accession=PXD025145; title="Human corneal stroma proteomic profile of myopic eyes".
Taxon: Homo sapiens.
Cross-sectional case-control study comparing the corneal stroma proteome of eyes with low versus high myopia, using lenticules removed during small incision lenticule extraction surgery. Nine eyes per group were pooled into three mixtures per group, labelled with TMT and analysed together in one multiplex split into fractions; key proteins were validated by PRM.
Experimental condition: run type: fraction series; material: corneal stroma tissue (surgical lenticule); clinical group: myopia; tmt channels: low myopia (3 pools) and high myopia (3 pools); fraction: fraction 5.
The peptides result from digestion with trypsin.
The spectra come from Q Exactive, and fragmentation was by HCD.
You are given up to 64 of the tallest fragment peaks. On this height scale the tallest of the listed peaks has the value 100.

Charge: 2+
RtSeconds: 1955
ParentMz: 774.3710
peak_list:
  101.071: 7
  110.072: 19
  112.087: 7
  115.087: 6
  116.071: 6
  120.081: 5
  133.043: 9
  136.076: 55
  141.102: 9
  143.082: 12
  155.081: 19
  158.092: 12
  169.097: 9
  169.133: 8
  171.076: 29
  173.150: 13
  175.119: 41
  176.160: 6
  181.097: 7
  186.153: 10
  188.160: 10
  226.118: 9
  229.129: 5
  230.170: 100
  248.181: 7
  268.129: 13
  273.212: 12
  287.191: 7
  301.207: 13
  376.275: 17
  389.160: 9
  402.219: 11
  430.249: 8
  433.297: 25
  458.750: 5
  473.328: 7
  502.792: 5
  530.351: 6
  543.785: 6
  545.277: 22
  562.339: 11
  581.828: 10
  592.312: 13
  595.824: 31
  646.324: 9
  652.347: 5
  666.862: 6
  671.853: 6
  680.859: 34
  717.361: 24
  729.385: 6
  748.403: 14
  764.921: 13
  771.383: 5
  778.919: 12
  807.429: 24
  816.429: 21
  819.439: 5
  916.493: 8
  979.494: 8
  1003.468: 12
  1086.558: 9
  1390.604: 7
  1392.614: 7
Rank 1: (tmt)-AEDTAVYYC(cam)AR, 99%
Bond coverage: 8 of 10; Residues whose order the peaks leave open: Y8-A10
Peak assignments: 230.170 [cleaved tag]; 136.076 [immonium Y]; 175.119 [y1]; 717.361 [b5]; 545.277 [b3]; 816.429 [b6]; 301.207 [b1]; 1003.468 [y8]; 273.212 [a1]; 158.092 [y1-17]; 646.324 [b4]; 389.160 [y3-17]; 133.043 [immonium C(cam)]; 430.249 [b2]; 979.494 [b7]; 112.087 [immonium R-17]; 229.129 [y2-17]